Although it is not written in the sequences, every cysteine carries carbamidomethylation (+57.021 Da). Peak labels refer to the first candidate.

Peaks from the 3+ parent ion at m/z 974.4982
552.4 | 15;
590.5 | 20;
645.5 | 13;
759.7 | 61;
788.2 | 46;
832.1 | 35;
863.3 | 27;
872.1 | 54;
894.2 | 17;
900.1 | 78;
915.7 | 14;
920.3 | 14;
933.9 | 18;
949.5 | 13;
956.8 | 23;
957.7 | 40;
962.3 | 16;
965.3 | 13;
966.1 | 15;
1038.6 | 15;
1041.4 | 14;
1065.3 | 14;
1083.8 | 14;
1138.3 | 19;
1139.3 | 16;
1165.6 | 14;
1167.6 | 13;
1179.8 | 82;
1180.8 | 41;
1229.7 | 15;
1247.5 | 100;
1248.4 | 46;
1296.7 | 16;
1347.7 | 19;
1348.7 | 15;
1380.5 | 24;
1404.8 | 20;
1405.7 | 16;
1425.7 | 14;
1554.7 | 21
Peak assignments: 645.5 y_7+; 1179.8 y_13+; 590.5 y_13++; 759.7 y_17++; 788.2 y_18++; 1247.5 y_28++; 832.1 y_28+++; 1347.7 b_15+; 1404.8 b_16+; 872.1 b_20++; 920.3 b_21++; 1165.6 b_27-H2O++; 1180.8 y_13+ 13C; 1348.7 b_15+ 13C; 1405.7 b_16+ 13C
Top candidate: GDAGQPGEKGPPGAQGPPGSPGPLGIAGLTGAR, very likely
Elemental formula: C125H201N39O42 | Precursor error: -2.2 ppm

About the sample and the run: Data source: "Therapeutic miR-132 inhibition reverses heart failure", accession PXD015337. Source species: Rattus norvegicus. Conditions of this sample: material: neonatal rat cardiomyocytes, membrane protein fraction. Proteolysis was carried out with trypsin. Measurements were performed with Orbitrap Fusion Lumos as the instrument. Low-resolution MS/MS; allow 0.5 m/z on fragment masses.